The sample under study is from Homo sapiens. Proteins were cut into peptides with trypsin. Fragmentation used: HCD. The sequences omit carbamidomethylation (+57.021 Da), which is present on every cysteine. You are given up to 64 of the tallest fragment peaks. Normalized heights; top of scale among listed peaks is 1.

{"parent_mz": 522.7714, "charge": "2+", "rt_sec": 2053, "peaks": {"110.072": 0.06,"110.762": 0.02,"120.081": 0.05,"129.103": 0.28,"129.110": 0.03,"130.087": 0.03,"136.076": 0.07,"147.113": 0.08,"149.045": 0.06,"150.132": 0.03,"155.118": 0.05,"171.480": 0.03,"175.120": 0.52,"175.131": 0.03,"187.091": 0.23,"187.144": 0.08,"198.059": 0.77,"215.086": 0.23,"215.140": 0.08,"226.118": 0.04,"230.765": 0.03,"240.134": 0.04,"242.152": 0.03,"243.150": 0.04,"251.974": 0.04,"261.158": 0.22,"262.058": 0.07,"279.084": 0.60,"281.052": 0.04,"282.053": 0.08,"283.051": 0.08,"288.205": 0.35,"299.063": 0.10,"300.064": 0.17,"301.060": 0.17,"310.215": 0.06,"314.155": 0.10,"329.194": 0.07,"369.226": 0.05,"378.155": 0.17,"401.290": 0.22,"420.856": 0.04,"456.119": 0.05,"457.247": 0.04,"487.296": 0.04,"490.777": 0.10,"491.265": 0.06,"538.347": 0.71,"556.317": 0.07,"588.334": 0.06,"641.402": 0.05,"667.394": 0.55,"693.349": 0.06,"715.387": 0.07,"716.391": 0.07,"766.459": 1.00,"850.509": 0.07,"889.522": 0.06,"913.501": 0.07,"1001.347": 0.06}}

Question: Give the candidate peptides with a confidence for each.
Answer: MM[+15.9949]VEHLLR (prob. 0.98)

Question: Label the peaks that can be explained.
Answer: {"y(6)": 766.46, "y(4)": 538.35, "b(2)": 279.08, "y(5)": 667.39, "y(1)": 175.12, "y(2)": 288.21, "b(2)-64": 215.09, "y(3)": 401.29, "b(3)": 378.16, "b(3)-64": 314.16, "y(7)": 913.50, "H immonium": 110.07, "y(7)(2+)": 457.25}